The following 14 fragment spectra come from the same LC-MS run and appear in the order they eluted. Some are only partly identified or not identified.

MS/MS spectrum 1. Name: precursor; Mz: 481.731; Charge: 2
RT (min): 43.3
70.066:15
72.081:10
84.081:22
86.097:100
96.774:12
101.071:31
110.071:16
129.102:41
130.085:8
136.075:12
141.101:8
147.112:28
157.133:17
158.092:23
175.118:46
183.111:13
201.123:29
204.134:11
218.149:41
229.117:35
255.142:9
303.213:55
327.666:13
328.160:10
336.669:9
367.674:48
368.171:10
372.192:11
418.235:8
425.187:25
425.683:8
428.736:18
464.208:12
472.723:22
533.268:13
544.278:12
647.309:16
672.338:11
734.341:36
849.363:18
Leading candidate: LDSNN[Deamidated]DKR
Chance of being right: 0.98
Bonds covered: 7 of 7
Residues whose order the peaks leave open: none
Peak labels: 175.118 is y1, 303.213 is y2, 418.235 is y3, 533.268 is y4, 647.309 is y5, 734.341 is y6, 367.674 is y6++, 849.363 is y7, 425.187 is y7++, 229.117 is b2, 158.092 is y1-NH3, 201.123 is a2, 472.723 is precursor-H2O++, 84.081 is K-NH3 immonium, 86.097 is L/I immonium

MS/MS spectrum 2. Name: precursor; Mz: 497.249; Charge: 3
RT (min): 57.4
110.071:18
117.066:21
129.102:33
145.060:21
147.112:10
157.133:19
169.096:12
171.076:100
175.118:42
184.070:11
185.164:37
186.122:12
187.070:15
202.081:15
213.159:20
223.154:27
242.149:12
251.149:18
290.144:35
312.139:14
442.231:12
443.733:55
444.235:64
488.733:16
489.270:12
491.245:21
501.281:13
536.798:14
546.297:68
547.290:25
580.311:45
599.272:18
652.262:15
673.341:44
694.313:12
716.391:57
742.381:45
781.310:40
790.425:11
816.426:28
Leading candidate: GSGESAK[Carbamidomethyl]GNVGSINR
Chance of being right: 0.75
Peak labels: 175.118 is y1, 489.270 is y4, 546.297 is y5, 816.426 is y8, 501.281 is y9++, 536.798 is y10++, 580.311 is y11++, 673.341 is y13++, 145.060 is b2, 202.081 is b3, 742.381 is y7-NH3, 184.070 is b3-H2O, 117.066 is a2, 491.245 is precursor-H2O+++

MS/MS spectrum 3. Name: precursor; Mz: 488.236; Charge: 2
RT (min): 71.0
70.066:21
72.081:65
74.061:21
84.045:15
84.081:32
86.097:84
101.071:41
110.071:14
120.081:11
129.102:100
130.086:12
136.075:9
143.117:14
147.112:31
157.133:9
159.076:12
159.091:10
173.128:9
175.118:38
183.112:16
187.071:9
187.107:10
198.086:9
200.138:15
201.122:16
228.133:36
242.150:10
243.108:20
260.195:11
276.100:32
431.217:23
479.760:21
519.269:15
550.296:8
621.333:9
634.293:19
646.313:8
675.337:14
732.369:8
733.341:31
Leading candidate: [Carbamidomethyl]-ANVDAAMAR
Chance of being right: 0.70
Peak labels: 175.118 is y1, 519.269 is y5, 634.293 is y6, 243.108 is b2, 101.071 is a1, 72.081 is V immonium

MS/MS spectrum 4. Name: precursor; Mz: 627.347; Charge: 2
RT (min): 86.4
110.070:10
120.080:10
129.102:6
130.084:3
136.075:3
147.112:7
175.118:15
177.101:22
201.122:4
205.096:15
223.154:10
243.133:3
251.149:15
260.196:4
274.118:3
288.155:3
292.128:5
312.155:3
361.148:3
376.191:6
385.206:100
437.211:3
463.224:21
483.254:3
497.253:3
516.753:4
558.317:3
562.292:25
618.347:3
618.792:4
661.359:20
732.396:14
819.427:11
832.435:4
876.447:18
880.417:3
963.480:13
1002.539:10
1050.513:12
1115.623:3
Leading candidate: HLADKEADILK selected as M+1
Chance of being right: 0.99
Bonds covered: 6 of 10
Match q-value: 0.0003
Residues whose order the peaks leave open: A3-D4, K5-D8
Peak labels: 147.112 is y1, 260.196 is y2, 1002.539 is y9, 1115.623 is y10, 558.317 is y10++, 251.149 is b2, 437.211 is b4, 880.417 is b8, 497.253 is b9++, 129.102 is y1-H2O, 130.084 is y1-NH3, 223.154 is a2, 110.070 is H immonium

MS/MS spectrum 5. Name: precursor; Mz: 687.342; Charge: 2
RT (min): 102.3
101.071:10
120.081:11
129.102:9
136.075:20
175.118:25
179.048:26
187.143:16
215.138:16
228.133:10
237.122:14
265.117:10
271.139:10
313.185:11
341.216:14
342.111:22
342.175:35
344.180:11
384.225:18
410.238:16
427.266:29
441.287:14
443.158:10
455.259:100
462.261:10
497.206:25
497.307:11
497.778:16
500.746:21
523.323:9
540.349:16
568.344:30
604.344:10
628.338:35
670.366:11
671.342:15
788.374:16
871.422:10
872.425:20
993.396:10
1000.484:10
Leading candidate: TLEIEPEN[Deamidated]QTAK
Chance of being right: 0.40
Other possibilities: TLEIEPENQ[Deamidated]TAK (confidence 0.10)
Peak labels for the leading candidate: 788.374 is y7, 215.138 is b2, 344.180 is b3, 129.102 is y1-H2O, 187.143 is a2, 101.071 is Q immonium

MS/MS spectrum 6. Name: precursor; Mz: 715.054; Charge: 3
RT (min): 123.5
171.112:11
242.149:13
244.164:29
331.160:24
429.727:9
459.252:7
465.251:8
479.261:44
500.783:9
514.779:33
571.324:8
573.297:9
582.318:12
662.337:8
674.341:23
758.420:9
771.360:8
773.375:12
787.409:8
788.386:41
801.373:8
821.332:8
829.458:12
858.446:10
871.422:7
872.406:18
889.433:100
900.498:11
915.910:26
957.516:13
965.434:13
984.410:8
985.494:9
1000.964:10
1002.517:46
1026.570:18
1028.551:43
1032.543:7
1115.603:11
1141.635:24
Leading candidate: AVAIM[Oxidation]K[Carbamidomethyl]AAAGALITNTNSQPK
Chance of being right: 0.70
Peak labels: 244.164 is y2, 459.252 is y4, 573.297 is y5, 674.341 is y6, 788.386 is y7, 889.433 is y8, 1002.517 is y9, 1115.603 is y10, 171.112 is b2, 242.149 is b3, 758.420 is b7, 829.458 is b8, 900.498 is b9, 957.516 is b10, 479.261 is b10++, 1028.551 is b11, 514.779 is b11++, 1141.635 is b12, 571.324 is b12++, 771.360 is y7-NH3, 871.422 is y8-H2O, 872.406 is y8-NH3, 985.494 is y9-NH3

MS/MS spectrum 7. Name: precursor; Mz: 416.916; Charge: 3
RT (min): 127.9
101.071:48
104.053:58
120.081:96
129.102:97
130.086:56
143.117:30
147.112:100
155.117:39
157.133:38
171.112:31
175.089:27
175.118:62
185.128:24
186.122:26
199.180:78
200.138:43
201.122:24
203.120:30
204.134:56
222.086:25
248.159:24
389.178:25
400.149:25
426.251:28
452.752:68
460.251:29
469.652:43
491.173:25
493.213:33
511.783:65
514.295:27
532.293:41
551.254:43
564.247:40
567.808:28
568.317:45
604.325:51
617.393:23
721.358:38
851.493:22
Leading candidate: LLGNSFK[Carbamidomethyl]ALTK
Chance of being right: 0.70
Peak labels: 147.112 is y1, 248.159 is y2, 617.393 is y5, 851.493 is y7, 426.251 is y7++, 511.783 is y9++, 568.317 is y10++, 129.102 is y1-H2O, 130.086 is y1-NH3, 199.180 is a2, 120.081 is F immonium

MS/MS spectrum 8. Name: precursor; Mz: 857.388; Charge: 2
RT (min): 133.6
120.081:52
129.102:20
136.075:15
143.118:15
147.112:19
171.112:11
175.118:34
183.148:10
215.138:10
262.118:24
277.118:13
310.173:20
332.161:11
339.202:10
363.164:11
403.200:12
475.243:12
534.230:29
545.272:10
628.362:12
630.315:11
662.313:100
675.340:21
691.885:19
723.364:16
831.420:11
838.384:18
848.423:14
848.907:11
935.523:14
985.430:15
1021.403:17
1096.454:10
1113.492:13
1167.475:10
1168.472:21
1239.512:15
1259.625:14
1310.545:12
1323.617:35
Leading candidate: GGFEPIQM[Oxidation]N[Deamidated]GQEVYK
Chance of being right: 0.99
Bonds covered: 8 of 14
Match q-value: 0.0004
Residues whose order the peaks leave open: G1-F3, P5-I6, G10-V13
Peak labels: 147.112 is y1, 310.173 is y2, 723.364 is y6, 838.384 is y7, 985.430 is y8, 1113.492 is y9, 1323.617 is y11, 662.313 is y11++, 262.118 is b3, 129.102 is y1-H2O, 1096.454 is y9-NH3, 1259.625 is y11-CH4SO, 630.315 is y11-CH4SO++, 277.118 is internal FE, 339.202 is internal PIQ, 120.081 is F immonium, 136.075 is Y immonium

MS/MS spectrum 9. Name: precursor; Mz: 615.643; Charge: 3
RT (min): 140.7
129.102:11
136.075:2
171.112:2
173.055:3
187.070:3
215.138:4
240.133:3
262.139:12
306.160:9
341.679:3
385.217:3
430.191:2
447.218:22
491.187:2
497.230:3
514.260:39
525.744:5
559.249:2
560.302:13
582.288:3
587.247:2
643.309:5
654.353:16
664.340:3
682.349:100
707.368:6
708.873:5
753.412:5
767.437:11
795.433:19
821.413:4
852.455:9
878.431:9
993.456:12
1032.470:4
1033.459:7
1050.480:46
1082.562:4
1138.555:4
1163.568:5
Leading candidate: no peptide assigned

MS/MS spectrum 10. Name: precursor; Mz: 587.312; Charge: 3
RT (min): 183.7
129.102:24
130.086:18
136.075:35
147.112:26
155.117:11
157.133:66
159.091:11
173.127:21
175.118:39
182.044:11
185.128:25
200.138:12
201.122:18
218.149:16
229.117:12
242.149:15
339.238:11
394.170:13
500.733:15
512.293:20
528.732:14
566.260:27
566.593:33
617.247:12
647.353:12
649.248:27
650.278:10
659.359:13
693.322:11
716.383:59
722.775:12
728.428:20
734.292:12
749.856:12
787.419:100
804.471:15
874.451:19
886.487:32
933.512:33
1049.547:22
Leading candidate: ALSID[Dehydrated]AGTYVAGFSHLR
Chance of being right: 0.35
Other possibilities: ALSIDAGT[Dehydrated]YVAGFSHLR (confidence 0.30); ALS[Dehydrated]IDAGTYVAGFSHLR (confidence 0.20)
Peak labels for the leading candidate: 175.118 is y1, 512.293 is y4, 659.359 is y5, 716.383 is y6, 787.419 is y7, 886.487 is y8, 1049.547 is y9, 185.128 is b2, 157.133 is a2, 173.127 is internal LS-CO, 201.122 is internal LS, 136.075 is Y immonium

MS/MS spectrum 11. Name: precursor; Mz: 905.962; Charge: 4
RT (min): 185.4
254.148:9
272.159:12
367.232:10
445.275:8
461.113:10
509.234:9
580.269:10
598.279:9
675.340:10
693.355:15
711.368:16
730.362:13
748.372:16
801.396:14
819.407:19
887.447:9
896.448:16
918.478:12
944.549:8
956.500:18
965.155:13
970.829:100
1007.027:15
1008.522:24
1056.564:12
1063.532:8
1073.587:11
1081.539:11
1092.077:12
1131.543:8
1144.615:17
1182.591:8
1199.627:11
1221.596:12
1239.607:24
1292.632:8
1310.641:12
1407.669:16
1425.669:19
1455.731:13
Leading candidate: unassigned

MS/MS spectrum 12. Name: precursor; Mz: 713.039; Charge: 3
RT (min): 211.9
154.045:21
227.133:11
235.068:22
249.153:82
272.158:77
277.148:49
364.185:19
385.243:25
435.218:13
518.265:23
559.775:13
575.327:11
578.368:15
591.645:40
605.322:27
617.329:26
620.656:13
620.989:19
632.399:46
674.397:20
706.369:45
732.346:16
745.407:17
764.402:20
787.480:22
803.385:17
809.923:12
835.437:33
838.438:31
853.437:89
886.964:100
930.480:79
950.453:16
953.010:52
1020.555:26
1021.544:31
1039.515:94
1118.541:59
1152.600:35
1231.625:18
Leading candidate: YLSPGELDQIK[Carboxymethyl]AFVTGGQR
Chance of being right: 0.40
Peak labels: 617.329 is y6, 764.402 is y7, 835.437 is y8, 1021.544 is y9, 364.185 is b3, 518.265 is b5

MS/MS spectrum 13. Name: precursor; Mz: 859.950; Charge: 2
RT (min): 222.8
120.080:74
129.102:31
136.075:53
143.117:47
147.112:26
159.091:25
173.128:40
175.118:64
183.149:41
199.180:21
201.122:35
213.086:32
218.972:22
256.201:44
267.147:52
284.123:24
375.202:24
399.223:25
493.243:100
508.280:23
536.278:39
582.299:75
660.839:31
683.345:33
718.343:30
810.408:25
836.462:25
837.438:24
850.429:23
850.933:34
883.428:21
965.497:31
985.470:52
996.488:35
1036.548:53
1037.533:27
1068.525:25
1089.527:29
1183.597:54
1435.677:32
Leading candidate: [Carbamidomethyl]-LLDHFAESIANYLR
Chance of being right: 0.65
Peak labels: 175.118 is y1, 836.462 is y7, 965.497 is y8, 1036.548 is y9, 1183.597 is y10, 660.839 is y11++, 1435.677 is y12, 718.343 is y12++, 399.223 is b3, 536.278 is b4, 683.345 is b5, 883.428 is b7, 143.117 is a1, 256.201 is a2, 850.933 is precursor-H2O++, 173.128 is internal SI-CO, 201.122 is internal SI, 120.080 is F immonium, 136.075 is Y immonium

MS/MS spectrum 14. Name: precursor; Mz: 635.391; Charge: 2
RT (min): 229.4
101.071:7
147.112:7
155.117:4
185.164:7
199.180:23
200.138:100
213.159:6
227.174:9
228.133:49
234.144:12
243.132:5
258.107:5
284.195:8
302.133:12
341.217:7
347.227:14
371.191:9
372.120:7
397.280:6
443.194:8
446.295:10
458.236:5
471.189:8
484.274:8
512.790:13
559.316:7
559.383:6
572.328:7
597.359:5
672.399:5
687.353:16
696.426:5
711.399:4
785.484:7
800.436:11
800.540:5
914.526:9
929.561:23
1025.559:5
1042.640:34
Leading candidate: [Carbamidomethyl]-GLLEQLLVLSK
Chance of being right: 0.70
Peak labels: 147.112 is y1, 234.144 is y2, 347.227 is y3, 446.295 is y4, 559.383 is y5, 929.561 is y8, 1042.640 is y9, 228.133 is b2, 341.217 is b3, 711.399 is b6, 200.138 is a2, 185.164 is internal LV-CO, 199.180 is internal LL-CO, 213.159 is internal LV, 227.174 is internal LL, 243.132 is internal LE, 258.107 is internal EQ, 371.191 is internal LEQ, 484.274 is internal LLEQ, 101.071 is Q immonium

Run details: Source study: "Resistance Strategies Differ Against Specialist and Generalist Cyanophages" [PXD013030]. The study examines how naturally resistant marine Synechococcus cyanobacteria resist infection by specialist and generalist cyanophages, and whether resistance acts outside the cell (blocking entry) or inside it (arrest during infection). Proteomics was run on cyanobacterial cultures infected with cyanophages, plus an uninfected culture. Sample details: organism: Synechococcus; treatment: cyanophage infection. The protease here was trypsin. Acquired on Q Exactive with HCD.